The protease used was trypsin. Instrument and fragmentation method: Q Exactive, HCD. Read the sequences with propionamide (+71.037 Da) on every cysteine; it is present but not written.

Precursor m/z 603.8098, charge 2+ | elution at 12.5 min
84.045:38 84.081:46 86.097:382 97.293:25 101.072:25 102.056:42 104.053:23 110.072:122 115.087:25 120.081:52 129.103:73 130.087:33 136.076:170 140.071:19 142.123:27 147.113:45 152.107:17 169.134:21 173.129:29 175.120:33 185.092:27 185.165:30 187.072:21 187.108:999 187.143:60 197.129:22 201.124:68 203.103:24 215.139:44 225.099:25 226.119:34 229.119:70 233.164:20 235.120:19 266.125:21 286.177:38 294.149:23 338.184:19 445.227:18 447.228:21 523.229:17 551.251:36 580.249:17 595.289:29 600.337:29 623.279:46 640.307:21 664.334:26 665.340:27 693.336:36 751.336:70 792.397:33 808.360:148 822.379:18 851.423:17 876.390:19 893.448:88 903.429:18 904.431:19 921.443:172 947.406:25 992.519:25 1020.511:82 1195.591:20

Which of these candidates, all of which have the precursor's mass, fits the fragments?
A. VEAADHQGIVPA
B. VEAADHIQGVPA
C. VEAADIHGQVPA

VEAADHQGIVPA (A). Matched b and y fragment ions: 8 for A, 6 for B and 5 for C.

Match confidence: 99%
Peak labels:
- 187.108: y2+
- 86.097: immonium L/I
- 921.443: b9+
- 808.360: b8+
- 110.072: immonium H
- 893.448: a9+
- 1020.511: b10+
- 229.119: b2+
- 751.336: b7+
- 201.124: a2+
- 623.279: b6+
- 102.056: immonium E
- 286.177: y3+
- 84.045: immonium E-H2O
- 101.072: immonium Q
- 992.519: a10+
- 197.129: int. VP
- 266.125: int. HQ
- 187.072: int. AD
- 169.134: int. VP-CO
- 904.431: b9-H2O+ isotope
- 903.429: b9-H2O+
- 445.227: y9-H2O++